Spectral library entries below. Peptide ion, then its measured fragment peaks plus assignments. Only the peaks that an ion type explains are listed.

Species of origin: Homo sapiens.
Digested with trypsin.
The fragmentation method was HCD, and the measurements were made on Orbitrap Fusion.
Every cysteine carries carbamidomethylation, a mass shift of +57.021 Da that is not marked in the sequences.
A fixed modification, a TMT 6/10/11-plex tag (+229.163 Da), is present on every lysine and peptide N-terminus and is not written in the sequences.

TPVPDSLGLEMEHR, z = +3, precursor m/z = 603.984
> 143.118 (13%) = internal-LG-CO
> 158.094 (3%) = y1-NH3
> 169.133 (3%) = internal-PV-CO
> 171.113 (5%) = internal-LG
> 175.119 (38%) = y1
> 185.092 (8%) = internal-PD-CO
> 197.130 (3%) = internal-PV
> 213.087 (26%) = internal-PD
> 230.170 (24%) = tag ion
> 282.108 (20%) = internal-PDS-H2O
> 295.152 (8%) = y2-NH3
> 300.118 (21%) = internal-PDS
> 300.154 (3%) = internal-GLE
> 303.224 (5%) = a1
> 312.178 (30%) = y2
> 331.217 (45%) = b1
> 342.151 (4%) = y5-H2O(2+)
> 428.268 (3%) = b2
> 441.223 (9%) = y3
> 499.344 (29%) = a3
> 527.338 (100%) = b3
> 572.259 (19%) = y4
> 683.299 (6%) = y5-H2O
> 684.286 (3%) = y5-NH3
> 701.303 (29%) = y5
> 739.419 (33%) = b5
> 798.458 (4%) = a6
> 808.440 (16%) = b6-H2O
> 814.383 (12%) = y6
> 826.452 (31%) = b6
> 854.391 (6%) = y7-NH3
> 871.408 (57%) = y7
> 984.503 (6%) = y8
> 996.556 (11%) = b8
> 1071.515 (10%) = y9
> 1169.519 (3%) = y10-NH3
Match probability: 99%

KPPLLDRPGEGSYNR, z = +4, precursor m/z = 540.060
> 136.076 (24%) = immonium Y
> 158.093 (6%) = y1-NH3
> 175.119 (29%) = y1
> 230.170 (100%) = tag ion
> 294.218 (30%) = b1(2+)
> 342.744 (9%) = b2(2+)
> 447.809 (18%) = b4(2+)
> 504.360 (7%) = b5(2+)
> 518.249 (17%) = y9(2+)
> 536.308 (8%) = internal-PPLLD
> 561.867 (12%) = b6(2+)
> 569.339 (9%) = b12(3+)
> 587.430 (10%) = b1
> 596.275 (15%) = y5
> 631.409 (8%) = b7-NH3(2+)
> 661.704 (8%) = b14(3+)
> 737.364 (22%) = y13(2+)
> 777.396 (9%) = y14-NH3(2+)
> 777.894 (10%) = y14-NH3(2+)+i
> 782.343 (10%) = y7
> 785.901 (44%) = y14(2+)
> 879.393 (21%) = y8
Match probability: 99%